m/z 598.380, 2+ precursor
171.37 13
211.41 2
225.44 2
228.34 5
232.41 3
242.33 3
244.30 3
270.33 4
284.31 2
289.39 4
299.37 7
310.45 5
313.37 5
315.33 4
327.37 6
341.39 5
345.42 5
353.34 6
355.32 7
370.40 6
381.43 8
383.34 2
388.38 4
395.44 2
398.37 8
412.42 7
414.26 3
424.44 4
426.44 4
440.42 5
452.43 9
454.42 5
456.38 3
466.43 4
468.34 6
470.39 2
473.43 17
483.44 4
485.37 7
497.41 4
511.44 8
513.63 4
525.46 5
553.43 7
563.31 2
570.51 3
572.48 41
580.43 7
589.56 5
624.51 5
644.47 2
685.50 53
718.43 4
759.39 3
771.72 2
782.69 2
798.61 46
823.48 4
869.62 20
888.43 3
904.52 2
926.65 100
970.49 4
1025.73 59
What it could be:
- AVVGALLVQLGR	99%
Mods: none
Chemical formula: C54H98N16O14
Calculated monoisotopic mass: 1194.7448 Da
Order not shown by the fragments: A1-V2, L10-R12
Peaks accounted for:
y3 345.42
y4 473.43
y5 572.48
y6 685.50
y7 798.61
y8 869.62
y9 926.65
y10 1025.73
b2 171.37
b3 270.33
b5 398.37
b6 511.44
b7 624.51
y4-NH3 456.38
a3 242.33
a4 299.37
a5 370.40
a6 483.44

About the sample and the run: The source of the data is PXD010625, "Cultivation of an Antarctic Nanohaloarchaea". Conditions of this sample: run type: fraction series; organism: Candidatus Nanohaloarchaeum antarcticus with Halorubrum lacusprofundi (enrichment co-culture); material: cells (whole cell protein extract); extract: SDS-PAGE gel slice, in-gel trypsin digest; fraction: gel slice 52-95 kDa. The proteins were cleaved with trypsin. Which instrument? Orbitrap Fusion Lumos. Fragments were measured at unit resolution, so match them within 0.5 m/z.